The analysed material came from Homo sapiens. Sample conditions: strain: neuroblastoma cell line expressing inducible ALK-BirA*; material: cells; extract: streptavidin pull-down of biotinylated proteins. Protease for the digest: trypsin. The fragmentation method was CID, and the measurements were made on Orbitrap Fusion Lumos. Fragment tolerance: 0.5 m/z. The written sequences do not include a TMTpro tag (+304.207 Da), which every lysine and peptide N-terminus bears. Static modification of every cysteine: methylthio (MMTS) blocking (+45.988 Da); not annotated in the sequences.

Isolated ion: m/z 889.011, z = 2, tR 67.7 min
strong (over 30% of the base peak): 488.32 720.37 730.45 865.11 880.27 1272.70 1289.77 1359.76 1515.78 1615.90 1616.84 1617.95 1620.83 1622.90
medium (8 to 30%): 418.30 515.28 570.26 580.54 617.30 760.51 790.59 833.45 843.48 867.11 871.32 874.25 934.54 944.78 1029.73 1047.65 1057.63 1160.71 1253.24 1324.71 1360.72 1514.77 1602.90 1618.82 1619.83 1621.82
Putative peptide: LSSQITLLEAQNR
Probability: 0.99
Molecular formula: C70[13C]7H134N20[15N]2O25 | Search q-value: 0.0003 | Protein match: Golgin subfamily B member 1 (GOLGB1, Q14789) | Location: 504-516 | Taxon: Homo sapiens | Order taken from the database: S3-Q4, A10-N12
Assignments: 418.30 b_1, 488.32 y_4, 617.30 y_5, 720.37 b_4, 730.45 y_6, 833.45 b_5, 843.48 y_7, 880.27 parent-18(2+), 934.54 b_6, 1029.73 b_7-18, 1047.65 b_7, 1057.63 y_9, 1160.71 b_8, 1272.70 y_11, 1289.77 b_9, 1359.76 y_12, 1602.90 b_12